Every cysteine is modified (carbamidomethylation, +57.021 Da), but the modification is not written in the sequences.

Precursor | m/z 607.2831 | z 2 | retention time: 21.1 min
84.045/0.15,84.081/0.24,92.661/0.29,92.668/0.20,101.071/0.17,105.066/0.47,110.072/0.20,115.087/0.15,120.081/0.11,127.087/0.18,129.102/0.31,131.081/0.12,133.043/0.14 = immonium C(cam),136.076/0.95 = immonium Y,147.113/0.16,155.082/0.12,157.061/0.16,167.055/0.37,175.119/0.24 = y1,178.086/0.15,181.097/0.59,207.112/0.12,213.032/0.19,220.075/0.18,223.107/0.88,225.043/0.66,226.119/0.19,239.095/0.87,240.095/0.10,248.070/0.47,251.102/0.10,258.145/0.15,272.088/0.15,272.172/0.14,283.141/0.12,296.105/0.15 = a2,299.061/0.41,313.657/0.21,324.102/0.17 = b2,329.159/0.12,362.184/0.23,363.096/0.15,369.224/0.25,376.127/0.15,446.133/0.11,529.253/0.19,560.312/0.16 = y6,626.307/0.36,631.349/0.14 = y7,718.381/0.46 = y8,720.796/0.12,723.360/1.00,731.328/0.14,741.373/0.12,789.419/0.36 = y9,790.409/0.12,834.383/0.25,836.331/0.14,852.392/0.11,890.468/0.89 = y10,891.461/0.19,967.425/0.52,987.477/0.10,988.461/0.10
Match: YCTASATAAAAR
Reliability: 0.99
Calculated monoisotopic mass: 1212.5557 Da; Mass error: -3.4 ppm; Protein match: Mucin-5B (MUC5B, Q9HC84); Location: 5120-5131; Taxon: Homo sapiens; Order not fixed by the main ion series: Y1-C2, T7-A11

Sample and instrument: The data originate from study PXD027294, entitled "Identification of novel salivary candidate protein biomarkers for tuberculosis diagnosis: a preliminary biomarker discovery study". This one is from Homo sapiens. Experimental condition: material: saliva. Protease for the digest: trypsin. The measurements used Q Exactive as the mass spectrometer and HCD for fragmentation.